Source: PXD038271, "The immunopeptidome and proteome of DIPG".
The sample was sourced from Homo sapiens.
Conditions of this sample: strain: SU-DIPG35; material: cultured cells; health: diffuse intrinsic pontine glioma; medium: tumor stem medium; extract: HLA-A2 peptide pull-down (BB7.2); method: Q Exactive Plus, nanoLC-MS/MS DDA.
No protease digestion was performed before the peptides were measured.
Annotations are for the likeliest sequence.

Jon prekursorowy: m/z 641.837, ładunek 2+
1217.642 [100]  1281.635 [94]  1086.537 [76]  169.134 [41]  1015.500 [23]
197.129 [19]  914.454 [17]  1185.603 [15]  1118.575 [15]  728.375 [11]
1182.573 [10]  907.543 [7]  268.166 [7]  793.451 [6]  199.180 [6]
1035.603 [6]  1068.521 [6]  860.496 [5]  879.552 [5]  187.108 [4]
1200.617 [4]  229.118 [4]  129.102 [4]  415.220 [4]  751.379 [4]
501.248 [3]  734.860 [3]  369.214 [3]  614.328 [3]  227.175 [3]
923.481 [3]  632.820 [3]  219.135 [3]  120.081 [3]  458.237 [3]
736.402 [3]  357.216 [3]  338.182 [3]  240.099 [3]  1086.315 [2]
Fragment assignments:
m/z 338.182: y2 +RY
m/z 501.248: y3 +Y
m/z 614.328: y4 +I
m/z 728.375: y5 +N
m/z 914.454: y6 +W
m/z 1015.500: y7 +T
m/z 1086.537: y8 +A
m/z 1185.603: y9 +V
m/z 197.129: b2 +PV
m/z 268.166: b3 +A
m/z 369.214: b4 +T
m/z 1068.521: y8-H2O
m/z 169.134: a2
m/z 458.237: int VATW
Putative peptide: PVATWNIYRY
Confidence: confident, 99%
Molecular formula: C62H87N15O15
Monoisotopic mass: 1281.6506 Da
Bond coverage: 8 of 9
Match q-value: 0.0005
Protein: Protein cornichon homolog 4 (CNIH4, Q9P003)
Residues: 76-85
Taxon: Homo sapiens
Stretches of unproven order: R9-Y10